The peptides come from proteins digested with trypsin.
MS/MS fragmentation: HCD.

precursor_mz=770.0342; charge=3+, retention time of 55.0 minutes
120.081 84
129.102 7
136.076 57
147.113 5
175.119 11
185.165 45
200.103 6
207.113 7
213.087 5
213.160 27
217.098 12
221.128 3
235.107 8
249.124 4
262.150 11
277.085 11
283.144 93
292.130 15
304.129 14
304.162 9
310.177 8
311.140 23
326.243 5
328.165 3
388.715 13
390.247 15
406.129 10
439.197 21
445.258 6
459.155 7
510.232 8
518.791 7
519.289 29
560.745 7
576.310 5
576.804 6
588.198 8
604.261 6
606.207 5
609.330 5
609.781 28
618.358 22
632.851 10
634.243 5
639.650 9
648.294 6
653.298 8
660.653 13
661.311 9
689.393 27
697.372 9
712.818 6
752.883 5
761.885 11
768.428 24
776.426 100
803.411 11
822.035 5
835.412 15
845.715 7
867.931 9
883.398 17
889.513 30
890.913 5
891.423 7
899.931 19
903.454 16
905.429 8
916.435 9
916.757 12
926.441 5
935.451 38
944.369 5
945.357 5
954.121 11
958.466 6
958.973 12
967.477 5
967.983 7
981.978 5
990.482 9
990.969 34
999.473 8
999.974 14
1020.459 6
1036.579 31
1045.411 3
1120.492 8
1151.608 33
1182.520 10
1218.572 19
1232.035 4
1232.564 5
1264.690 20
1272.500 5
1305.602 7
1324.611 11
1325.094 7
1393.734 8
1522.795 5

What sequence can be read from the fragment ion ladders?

Converting the precursor at m/z 770.0342 (3+) to neutral mass gives 2307.081 Da.

The y ladder begins at 19.018 (water plus a proton) and is read from the C-terminus:
y1 175.119: +156.101 = R
y2 262.150: +87.031 = S
y3 390.247: +128.097 = K
y4 519.289: +129.042 = E
y5 618.358: +99.069 = V
y6 689.393: +71.035 = A
y7 776.426: +87.033 = S
y8 889.513: +113.087 = L/I
y9 1036.579: +147.066 = F
y10 1151.608: +115.029 = D
y11 1264.690: +113.082 = L/I
y12 1393.734: +129.044 = E
y13 1522.795: +129.061 = E
Interval from the last y ion to the full peptide (MH+): 785.29 = residues not identified by this step

b series, N-terminal residue first, counted from a proton (1.007):
b2 311.140: +310.133 = a gap that fits F + Y (order open)
b3 439.197: +128.057 = Q
b4 510.232: +71.035 = A
b(n) 1272.500: +762.268 = residues not identified by this step

The complement of y 1522.795 lies 276.07 from b 510.232: a gap that fits E + M(+15.99) (order open)

What the steps support is <310.133>QA<276.07>EELDFLSAVEKSR; they leave the rest open. L is written for L/I.

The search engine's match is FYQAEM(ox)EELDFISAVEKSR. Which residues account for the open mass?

The gap of 310.133 is FY, calculated 310.132.
The gap of 276.07 is EM(ox), calculated 276.078.
Peptide mass: 2307.073 Da (calculated).

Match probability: 0.99
Matched peaks:
mz,ion
175.119,y1
262.150,y2
390.247,y3
519.289,y4
618.358,y5
689.393,y6
776.426,y7
388.715,y7(2+)
889.513,y8
445.258,y8(2+)
1036.579,y9
518.791,y9(2+)
1151.608,y10
576.310,y10(2+)
1264.690,y11
632.851,y11(2+)
1393.734,y12
697.372,y12(2+)
1522.795,y13
761.885,y13(2+)
835.412,y14(2+)
899.931,y15(2+)
935.451,y16(2+)
999.473,y17(2+)
311.140,b2
439.197,b3
510.232,b4
1272.500,b10
752.883,y13-H2O(2+)
803.411,y14-CH4SO(2+)
867.931,y15-CH4SO(2+)
891.423,y15-NH3(2+)
903.454,y16-CH4SO(2+)
926.441,y16-H2O(2+)
967.477,y17-CH4SO(2+)
990.482,y17-H2O(2+)
990.969,y17-NH3(2+)
283.144,a2
200.103,int(QA)
277.085,int(EM(ox))
292.130,int(YQ)
406.129,int(EM(ox)E)
120.081,immonium F
136.076,immonium Y
967.983,y17-CH4SO(2+) isotope
999.974,y17(2+) isotope